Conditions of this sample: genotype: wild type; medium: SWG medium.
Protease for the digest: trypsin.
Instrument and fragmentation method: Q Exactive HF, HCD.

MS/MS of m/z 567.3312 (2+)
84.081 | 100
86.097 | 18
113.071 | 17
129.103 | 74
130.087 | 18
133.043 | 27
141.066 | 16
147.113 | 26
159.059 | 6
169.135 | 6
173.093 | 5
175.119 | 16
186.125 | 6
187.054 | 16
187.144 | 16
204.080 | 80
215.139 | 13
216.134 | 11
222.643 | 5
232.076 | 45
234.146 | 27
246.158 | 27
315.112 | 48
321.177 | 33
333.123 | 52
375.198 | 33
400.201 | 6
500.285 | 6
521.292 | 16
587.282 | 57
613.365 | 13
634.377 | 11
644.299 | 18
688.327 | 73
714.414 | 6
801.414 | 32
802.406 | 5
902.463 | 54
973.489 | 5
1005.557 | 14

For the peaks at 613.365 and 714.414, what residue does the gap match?
It works out to 101.049, which fits threonine (T) (residue mass 101.048).

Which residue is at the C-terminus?
Lysine [K].

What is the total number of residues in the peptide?
It contains 11 residues.

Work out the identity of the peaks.
84.081 (immonium K-17), 86.097 (immonium L/I), 129.103 (y1-18), 130.087 (y1-17), 147.113 (y1), 186.125 (b2), 216.134 (y2-18), 234.146 (y2), 321.177 (y3), 500.285 (b5), 521.292 (y5), 613.365 (b6), 634.377 (y6), 714.414 (b7), 1005.557 (y10)

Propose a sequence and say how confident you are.
KGNSLITVSSK 99%
Probable second peptide in the scan: C[Carbamidomethyl]ATITPDEAR (2+, m/z 567.27): 175.119 (y1), 232.076 (b2), 246.158 (y2), 333.123 (b3), 375.198 (y3), 587.282 (y5), 688.327 (y6), 801.414 (y7), 902.463 (y8), 973.489 (y9)